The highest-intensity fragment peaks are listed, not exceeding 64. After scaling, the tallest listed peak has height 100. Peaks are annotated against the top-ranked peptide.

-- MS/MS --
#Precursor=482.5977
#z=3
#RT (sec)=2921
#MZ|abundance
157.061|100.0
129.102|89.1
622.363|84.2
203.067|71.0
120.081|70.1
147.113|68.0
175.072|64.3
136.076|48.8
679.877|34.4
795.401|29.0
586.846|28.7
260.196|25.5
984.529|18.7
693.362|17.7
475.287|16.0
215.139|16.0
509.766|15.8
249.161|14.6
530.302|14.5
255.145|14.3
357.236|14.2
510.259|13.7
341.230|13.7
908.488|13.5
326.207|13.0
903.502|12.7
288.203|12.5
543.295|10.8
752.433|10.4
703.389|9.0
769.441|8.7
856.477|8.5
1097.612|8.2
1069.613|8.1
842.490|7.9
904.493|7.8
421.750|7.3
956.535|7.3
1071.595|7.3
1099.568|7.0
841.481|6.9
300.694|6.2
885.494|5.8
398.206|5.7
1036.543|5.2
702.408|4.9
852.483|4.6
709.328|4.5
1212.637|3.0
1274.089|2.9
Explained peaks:
147.113: y1 +K
260.196: y2 +L
475.287: y4 +SQ
693.362: y6 +SM
903.502: y8 +PL
530.302: y9^2+ +R
586.846: y10^2+ +L
622.363: y11^2+ +A
679.877: y12^2+ +D
203.067: b2 +SD
129.102: y1-H2O
885.494: y8-H2O
175.072: a2
341.230: internal ALR
Ranked matches:
  SDALRPLSMSQLK (confidence 99%)
Calculated monoisotopic mass: 1444.7708 Da; Share of listed intensity explained: 50%; Taxon: Mus musculus; Order not shown by the fragments: P6-L7, S8-M9, S10-Q11

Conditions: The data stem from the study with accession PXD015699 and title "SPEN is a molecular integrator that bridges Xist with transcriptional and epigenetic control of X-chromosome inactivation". Organism(s): Mus musculus. Conditions of this sample: material: nuclear extract; extract: GFP-trap immunoprecipitate. Digestion protease: trypsin. How were the spectra acquired? On Q Exactive HF-X, using HCD.